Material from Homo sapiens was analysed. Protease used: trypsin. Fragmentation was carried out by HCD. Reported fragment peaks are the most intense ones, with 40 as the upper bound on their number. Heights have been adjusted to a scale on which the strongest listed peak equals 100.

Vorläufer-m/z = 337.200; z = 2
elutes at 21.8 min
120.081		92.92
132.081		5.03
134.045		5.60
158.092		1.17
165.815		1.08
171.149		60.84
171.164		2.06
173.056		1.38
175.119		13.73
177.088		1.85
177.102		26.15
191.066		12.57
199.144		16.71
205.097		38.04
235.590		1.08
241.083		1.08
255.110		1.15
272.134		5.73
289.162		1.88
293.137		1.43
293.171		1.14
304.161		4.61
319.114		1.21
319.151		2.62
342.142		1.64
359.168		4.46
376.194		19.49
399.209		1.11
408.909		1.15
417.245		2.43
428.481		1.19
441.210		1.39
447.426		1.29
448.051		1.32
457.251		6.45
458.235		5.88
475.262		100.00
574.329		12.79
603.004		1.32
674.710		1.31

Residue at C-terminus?
Arginine, R.

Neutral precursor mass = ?
A neutral mass of 672.385 Da follows from (m/z − 1.00728) × 2.

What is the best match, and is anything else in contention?
VVVSNR (fairly high, 85%) or something unlisted (very low, 15%)

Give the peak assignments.
| m/z | ion |
|---|---|
| 175.119 | y1 |
| 289.162 | y2 |
| 376.194 | y3 |
| 475.262 | y4 |
| 574.329 | y5 |
| 199.144 | b2 |
| 158.092 | y1-NH3 |
| 272.134 | y2-NH3 |
| 359.168 | y3-NH3 |
| 457.251 | y4-H2O |
| 458.235 | y4-NH3 |
| 171.149 | a2 |

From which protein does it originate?
Heat shock protein HSP 90-alpha (HSP90AA1, P07900), residues 586 to 591.

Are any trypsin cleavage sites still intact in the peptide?
The peptide contains none.

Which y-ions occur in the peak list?
y1, y2, y3, y4 and y5.

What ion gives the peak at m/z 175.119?
m/z 175.119 = y1; the last residue (R), charge 1+.